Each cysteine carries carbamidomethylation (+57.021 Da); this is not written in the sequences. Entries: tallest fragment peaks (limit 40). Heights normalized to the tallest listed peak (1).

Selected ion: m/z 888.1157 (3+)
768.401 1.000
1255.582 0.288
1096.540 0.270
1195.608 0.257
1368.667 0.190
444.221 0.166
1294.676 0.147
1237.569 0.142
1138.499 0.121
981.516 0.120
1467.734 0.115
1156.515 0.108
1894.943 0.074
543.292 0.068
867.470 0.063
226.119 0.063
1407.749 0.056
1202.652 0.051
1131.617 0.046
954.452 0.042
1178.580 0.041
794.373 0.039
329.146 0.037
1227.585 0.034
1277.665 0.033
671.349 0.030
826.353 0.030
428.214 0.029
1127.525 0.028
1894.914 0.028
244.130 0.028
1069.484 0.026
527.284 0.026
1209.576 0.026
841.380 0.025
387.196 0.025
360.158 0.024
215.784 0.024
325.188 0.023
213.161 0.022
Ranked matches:
- DKPQEADGIDSVIVVDNVPQVGPDR: secure, 99%
Modifications: none | Calculated monoisotopic mass: 2661.3246 Da | Precursor mass error: +0.3 ppm | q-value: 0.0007 | Source protein: Eukaryotic translation initiation factor 3 subunit B (eif3ba, X1WET9) | Protein's organism: Danio rerio | Observed mass: 2661.325 Da
Fragment annotation: [(387.196, "y3"), (444.221, "y4"), (543.292, "y5"), (671.349, "y6"), (768.401, "y7"), (867.470, "y8"), (981.516, "y9"), (1096.540, "y10"), (1195.608, "y11"), (1294.676, "y12"), (244.130, "b2"), (954.452, "b9"), (1069.484, "b10"), (1156.515, "b11"), (1255.582, "b12"), (1368.667, "b13"), (1467.734, "b14"), (1894.943, "b18"), (1178.580, "y11-NH3"), (226.119, "b2-H2O"), (1138.499, "b11-H2O"), (1237.569, "b12-H2O"), (1227.585, "a12"), (213.161, "VI internal"), (325.188, "VPQ internal"), (329.146, "QEA internal"), (428.214, "VVDN internal")]

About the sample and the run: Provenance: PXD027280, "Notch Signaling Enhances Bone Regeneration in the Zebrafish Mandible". Origin (species): Danio rerio. Recorded for this sample: material: regenerating mandible tissue. Proteolysis: trypsin. The mass spectrometer used for acquisition was Q Exactive HF. The peak lists were processed by MaxQuant, which moves fragments of known charge to their 1+ m/z.